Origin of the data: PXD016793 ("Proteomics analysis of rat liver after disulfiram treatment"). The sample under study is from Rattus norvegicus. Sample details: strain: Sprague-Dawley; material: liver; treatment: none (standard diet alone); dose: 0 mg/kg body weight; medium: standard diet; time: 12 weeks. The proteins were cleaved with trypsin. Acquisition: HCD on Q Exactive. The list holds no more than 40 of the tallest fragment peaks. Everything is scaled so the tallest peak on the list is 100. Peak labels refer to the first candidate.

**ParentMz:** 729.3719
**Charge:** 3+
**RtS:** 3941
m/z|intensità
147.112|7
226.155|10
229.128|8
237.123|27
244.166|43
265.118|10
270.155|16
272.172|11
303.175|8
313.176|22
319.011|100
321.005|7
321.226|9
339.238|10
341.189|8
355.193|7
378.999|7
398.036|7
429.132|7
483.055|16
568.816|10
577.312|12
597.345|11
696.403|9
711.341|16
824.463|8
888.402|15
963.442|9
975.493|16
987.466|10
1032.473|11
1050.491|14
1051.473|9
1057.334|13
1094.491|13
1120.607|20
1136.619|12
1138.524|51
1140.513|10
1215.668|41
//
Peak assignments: 147.112 is y1; 341.189 is y3; 597.345 is y5; 696.403 is y6; 824.463 is y7; 1136.619 is y11; 568.816 is y11^2+; 265.118 is b2; 963.442 is b8; 1050.491 is b9; 1032.473 is b9-18; 237.123 is a2
Peptide matches:
1. TYFSHIDVSPGSAQVK[Carbamidomethyl]AHGK [35%]
2. TYFSHIDVSPGSAQVKAH[Carbamidomethyl]GK [5%]
The site of the modification is ambiguous.
Observed mass: 2185.094 Da